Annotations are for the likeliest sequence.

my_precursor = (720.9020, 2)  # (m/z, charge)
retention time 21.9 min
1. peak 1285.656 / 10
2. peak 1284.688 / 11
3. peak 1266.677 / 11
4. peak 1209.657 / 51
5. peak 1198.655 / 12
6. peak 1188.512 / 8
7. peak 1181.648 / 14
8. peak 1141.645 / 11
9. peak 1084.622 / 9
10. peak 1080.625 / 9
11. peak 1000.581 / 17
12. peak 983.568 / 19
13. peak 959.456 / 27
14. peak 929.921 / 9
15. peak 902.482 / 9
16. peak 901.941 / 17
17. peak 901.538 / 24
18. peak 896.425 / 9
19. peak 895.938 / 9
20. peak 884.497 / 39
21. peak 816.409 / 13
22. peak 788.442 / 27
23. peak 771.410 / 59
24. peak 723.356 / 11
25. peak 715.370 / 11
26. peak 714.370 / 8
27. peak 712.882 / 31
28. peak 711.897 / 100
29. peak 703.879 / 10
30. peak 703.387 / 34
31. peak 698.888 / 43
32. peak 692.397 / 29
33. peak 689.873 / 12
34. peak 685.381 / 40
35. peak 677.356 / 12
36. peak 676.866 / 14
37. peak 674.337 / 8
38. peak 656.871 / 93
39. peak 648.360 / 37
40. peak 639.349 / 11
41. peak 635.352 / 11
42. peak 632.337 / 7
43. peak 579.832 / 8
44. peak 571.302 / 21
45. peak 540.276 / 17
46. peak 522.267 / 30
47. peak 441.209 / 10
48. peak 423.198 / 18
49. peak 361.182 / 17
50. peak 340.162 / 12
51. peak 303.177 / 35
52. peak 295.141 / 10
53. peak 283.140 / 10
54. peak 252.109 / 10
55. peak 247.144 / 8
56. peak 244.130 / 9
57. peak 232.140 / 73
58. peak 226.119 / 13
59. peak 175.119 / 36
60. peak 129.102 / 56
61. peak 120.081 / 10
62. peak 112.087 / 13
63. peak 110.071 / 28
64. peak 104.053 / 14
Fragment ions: 175.119 -> y1, 232.140 -> y2, 361.182 -> y3, 788.442 -> y7, 1000.581 -> y9, 579.832 -> y11²⁺, 656.871 -> y13²⁺, 685.381 -> y14²⁺, 226.119 -> b3, 283.140 -> b4, 340.162 -> b5, 441.209 -> b6, 540.276 -> b7, 1080.625 -> b12, 1209.657 -> b13, 1266.677 -> b14, 771.410 -> y7-NH3, 884.497 -> y8-NH3, 983.568 -> y9-NH3, 1084.622 -> y10-NH3, 1141.645 -> y11-NH3, 1198.655 -> y12-NH3, 648.360 -> y13-NH3²⁺, 676.866 -> y14-NH3²⁺, 423.198 -> b6-H2O, 522.267 -> b7-H2O, 635.352 -> b8-H2O, 711.897 -> precursor-H2O²⁺, 112.087 -> imm R-NH3
What it could be:
  AGPGGTVIGTLREGR (prob. 0.99)
Chemical formula: C60H105N21O20 | Bonds covered: 11 of 14 | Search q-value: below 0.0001 | Protein match: Phosphoribosylformylglycinamidine cyclo-ligase (Amuc_0457, B2UNI3) | Protein positions: 310-324 | Observed mass: 1439.789 Da | Order not shown by the fragments: G9-R12

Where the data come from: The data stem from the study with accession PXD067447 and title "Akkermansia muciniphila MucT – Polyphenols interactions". Species: Akkermansia muciniphila ATCC BAA-835. Experimental condition: strain: MucT (ATCC BAA-835); material: cells; medium: basal medium; treatment: vehicle control; time: 21 h. Proteolytic enzyme: trypsin. Fragmentation was carried out by HCD, with Orbitrap Exploris 480 as the instrument.